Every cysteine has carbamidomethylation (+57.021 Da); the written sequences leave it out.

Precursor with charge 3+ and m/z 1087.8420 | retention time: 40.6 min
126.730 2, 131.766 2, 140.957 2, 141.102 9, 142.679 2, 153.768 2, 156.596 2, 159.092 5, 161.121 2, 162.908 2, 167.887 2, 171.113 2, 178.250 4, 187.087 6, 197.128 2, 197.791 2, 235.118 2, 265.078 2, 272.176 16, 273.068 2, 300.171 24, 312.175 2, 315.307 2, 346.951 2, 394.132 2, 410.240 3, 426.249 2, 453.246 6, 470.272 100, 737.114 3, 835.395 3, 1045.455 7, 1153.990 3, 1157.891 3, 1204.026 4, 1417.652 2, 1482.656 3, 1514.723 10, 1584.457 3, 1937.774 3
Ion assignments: imm W = 159.09 | IG internal = 171.11 | PH internal = 235.12 | a2 = 272.18 | b2 = 300.17 | y4-NH3 = 453.25 | b4 = 470.27 | y7 = 835.40 | y22^2+ = 1204.03 | y14 = 1514.72
Best hit: LWIGGTQVTSDNCSDLPHTSGTVSYDPPTR (60%); or other (40%)
Observed mass: 3260.504 Da

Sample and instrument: Sample origin: Prevotella intermedia ATCC 25611 = DSM 20706. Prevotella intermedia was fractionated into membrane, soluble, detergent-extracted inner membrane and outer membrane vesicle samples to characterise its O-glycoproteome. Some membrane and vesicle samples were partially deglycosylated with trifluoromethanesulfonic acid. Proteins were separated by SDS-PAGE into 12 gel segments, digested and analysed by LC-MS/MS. Sample details: strain: ATCC 25611. The protein sample was treated with trypsin for digestion. Spectra were acquired on Orbitrap Fusion Lumos.